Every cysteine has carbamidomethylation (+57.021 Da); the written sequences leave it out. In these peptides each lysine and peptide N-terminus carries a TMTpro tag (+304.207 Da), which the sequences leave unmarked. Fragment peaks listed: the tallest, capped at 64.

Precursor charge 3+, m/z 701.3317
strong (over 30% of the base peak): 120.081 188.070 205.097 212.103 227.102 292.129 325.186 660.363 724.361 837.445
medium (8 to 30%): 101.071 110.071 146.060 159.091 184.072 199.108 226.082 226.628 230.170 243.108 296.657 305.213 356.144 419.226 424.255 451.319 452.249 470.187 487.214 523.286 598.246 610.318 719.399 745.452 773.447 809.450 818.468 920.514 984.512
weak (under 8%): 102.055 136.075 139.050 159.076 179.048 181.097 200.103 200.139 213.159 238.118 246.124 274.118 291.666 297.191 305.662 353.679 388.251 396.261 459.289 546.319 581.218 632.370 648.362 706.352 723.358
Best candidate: M(ox)ASNIFGTPEENQASW
Probability correct: 0.99
Lower-ranked matches: none in contention
Intensity explained: 53%; Source protein: Jupiter microtubule associated homolog 1 (JPT1, Q9UK76); Taxon: Homo sapiens; Precursor neutral mass: 2100.973 Da; Cleavage: one end was not made by the enzyme; Residues whose order the peaks leave open: G7-A14
Fragment annotation: 101.071 (Q immonium), 102.055 (E immonium), 120.081 (F immonium), 159.091 (W immonium), 205.097 (y1), 274.118 (y2-H2O), 292.129 (y2), 305.213 (cleaved tag), 356.144 (int. PEE), 419.226 (int. IFGT), 424.255 (a1), 452.249 (b1), 459.289 (b2-CH4SO), 470.187 (int. PEEN), 523.286 (b2), 546.319 (b3-CH4SO), 598.246 (int. PEENQ), 610.318 (b3), 660.363 (b4-CH4SO), 706.352 (b4-H2O), 724.361 (b4), 773.447 (b5-CH4SO), 809.450 (a5), 837.445 (b5), 920.514 (b6-CH4SO), 984.512 (b6)

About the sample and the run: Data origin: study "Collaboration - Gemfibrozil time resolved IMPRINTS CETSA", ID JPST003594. Organism: Homo sapiens. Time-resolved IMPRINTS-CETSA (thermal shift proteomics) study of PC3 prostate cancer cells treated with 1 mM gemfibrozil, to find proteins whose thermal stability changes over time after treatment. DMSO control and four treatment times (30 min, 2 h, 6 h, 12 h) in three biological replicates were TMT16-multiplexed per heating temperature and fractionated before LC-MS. Sample conditions: strain: PC3; fraction: 7. The proteins were cleaved with trypsin. Setup: Q Exactive, HCD.